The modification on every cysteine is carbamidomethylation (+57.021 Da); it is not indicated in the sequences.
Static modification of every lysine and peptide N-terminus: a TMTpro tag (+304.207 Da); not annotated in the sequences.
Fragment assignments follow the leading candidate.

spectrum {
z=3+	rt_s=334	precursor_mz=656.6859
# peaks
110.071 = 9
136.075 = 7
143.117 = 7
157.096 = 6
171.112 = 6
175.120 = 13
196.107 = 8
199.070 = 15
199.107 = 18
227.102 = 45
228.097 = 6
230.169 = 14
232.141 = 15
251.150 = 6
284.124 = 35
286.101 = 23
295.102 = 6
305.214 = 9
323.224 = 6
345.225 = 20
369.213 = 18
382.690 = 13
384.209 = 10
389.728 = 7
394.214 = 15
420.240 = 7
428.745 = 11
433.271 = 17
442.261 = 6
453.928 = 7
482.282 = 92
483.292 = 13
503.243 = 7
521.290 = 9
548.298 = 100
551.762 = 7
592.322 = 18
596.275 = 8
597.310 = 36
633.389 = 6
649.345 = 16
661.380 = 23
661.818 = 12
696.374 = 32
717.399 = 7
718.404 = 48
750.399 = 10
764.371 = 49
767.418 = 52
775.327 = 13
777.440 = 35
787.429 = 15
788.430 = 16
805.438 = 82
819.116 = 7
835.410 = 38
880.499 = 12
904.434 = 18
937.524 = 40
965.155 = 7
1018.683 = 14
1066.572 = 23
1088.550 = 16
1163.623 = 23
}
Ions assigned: imm H = 110.071, LG-CO internal = 143.117, LG internal = 171.112, y1 = 175.120, PE-CO internal = 199.107, PE internal = 227.102, y2 = 232.141, HL internal = 251.150, PEG internal = 284.124, tag ion = 305.214, y3 = 345.225, y7^2 = 384.209, b1 = 433.271, y4 = 482.282, b2 = 548.298, y5 = 597.310, a3 = 633.389, b3 = 661.380, y6 = 696.374, b4 = 718.404, y7-NH3 = 750.399, y7 = 767.418, a5 = 777.440, b5-H2O = 787.429, b5 = 805.438, y8 = 880.499, y9 = 937.524, y10 = 1066.572, b8 = 1088.550, y11 = 1163.623
Proposed peptide: QDLGSPEGIAVDHLGR
Confidence: 0.99
Other contenders: -
Molecular formula: C78[13C]7H139N23[15N]2O28
Calculated mass: 1967.0397 Da
Mass error: -1.9 ppm
Observed mass: 1967.036 Da
Order taken from the database: none

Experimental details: Taxon: Homo sapiens. Sample details: run type: fraction series; material: spinal cord tissue; extract: high-pH reversed-phase peptide fraction; fraction: 56. The proteins were cleaved with trypsin. The spectra come from Orbitrap Astral, and fragmentation was by HCD.